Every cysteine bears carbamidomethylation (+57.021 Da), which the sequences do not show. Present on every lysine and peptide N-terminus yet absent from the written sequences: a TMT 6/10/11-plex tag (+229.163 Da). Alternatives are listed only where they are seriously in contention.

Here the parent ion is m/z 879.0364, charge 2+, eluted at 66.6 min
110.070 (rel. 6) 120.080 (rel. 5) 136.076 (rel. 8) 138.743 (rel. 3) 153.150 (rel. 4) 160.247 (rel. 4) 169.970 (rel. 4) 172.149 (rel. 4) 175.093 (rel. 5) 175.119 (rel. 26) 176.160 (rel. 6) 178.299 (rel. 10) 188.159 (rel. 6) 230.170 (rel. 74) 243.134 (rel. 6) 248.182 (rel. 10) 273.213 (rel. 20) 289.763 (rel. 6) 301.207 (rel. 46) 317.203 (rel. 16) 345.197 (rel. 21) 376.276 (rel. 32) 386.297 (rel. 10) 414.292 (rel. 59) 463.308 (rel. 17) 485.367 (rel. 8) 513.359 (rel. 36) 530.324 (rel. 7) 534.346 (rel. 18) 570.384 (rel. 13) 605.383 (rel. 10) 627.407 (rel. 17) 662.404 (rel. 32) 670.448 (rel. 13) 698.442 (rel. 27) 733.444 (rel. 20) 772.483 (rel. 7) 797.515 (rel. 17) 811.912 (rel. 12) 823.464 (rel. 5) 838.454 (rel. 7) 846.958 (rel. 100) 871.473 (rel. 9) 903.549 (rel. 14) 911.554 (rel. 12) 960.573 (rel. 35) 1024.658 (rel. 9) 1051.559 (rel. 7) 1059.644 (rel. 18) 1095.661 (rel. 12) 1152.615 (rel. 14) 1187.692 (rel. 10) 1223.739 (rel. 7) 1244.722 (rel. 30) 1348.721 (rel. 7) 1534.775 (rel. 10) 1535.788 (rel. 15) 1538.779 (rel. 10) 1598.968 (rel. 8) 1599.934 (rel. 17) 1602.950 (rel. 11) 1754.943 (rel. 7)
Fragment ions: 376.276 = y(1) | 463.308 = y(2) | 534.346 = y(3) | 605.383 = y(4) | 662.404 = y(5) | 733.444 = y(6) | 903.549 = y(8) | 960.573 = y(9) | 1059.644 = y(10) | 530.324 = y(10)^2+ | 1187.692 = y(12) | 1244.722 = y(13) | 301.207 = b(1) | 414.292 = b(2) | 513.359 = b(3) | 570.384 = b(4) | 627.407 = b(5) | 698.442 = b(6) | 797.515 = b(7) | 911.554 = b(9) | 1095.661 = b(11) | 1223.739 = b(13) | 273.213 = a(1) | 386.297 = a(2) | 485.367 = a(3) | 670.448 = a(6) | 230.170 = intact tag
Proposed peptide: ALVGGAVGGLAGAASK
Assignment confidence: 99%
Alternative assignments: none
Calculated monoisotopic mass: 1756.0613 Da; Precursor mass error: -1.7 ppm; Explained intensity: 60%; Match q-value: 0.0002

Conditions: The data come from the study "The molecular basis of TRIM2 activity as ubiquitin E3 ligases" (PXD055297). Organisms in this study: Homo sapiens and Mus musculus. Protease used: trypsin. Frag. method: HCD.